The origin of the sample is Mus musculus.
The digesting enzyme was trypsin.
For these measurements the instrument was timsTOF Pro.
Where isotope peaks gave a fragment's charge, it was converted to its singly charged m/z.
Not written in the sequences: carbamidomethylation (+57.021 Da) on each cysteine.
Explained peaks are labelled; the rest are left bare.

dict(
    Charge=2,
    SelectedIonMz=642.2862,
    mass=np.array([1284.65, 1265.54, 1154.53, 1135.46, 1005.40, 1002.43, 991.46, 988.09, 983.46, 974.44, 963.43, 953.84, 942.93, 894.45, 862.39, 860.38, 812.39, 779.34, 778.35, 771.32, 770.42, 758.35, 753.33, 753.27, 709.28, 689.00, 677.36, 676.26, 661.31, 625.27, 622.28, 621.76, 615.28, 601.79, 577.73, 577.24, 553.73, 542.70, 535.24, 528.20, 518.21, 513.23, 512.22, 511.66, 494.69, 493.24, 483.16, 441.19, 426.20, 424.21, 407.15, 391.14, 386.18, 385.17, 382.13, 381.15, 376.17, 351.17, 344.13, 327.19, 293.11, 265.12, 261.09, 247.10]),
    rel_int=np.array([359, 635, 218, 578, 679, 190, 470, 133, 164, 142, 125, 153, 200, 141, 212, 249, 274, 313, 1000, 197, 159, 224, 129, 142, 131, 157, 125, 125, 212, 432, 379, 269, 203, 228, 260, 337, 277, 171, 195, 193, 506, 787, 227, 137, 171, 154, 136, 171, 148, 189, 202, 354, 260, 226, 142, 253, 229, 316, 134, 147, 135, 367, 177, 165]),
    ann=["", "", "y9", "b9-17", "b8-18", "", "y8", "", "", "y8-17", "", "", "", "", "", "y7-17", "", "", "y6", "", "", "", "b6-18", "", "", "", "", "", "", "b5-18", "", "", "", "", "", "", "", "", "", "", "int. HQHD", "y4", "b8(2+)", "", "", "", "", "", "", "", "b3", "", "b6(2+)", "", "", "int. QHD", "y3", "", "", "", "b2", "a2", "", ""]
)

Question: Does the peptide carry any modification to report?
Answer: Nope.

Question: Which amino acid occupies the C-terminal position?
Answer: Leucine or isoleucine [L/I].

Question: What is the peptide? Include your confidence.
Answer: EYNVHQHDEL
How sure: near certain, 99%
Next best: n/a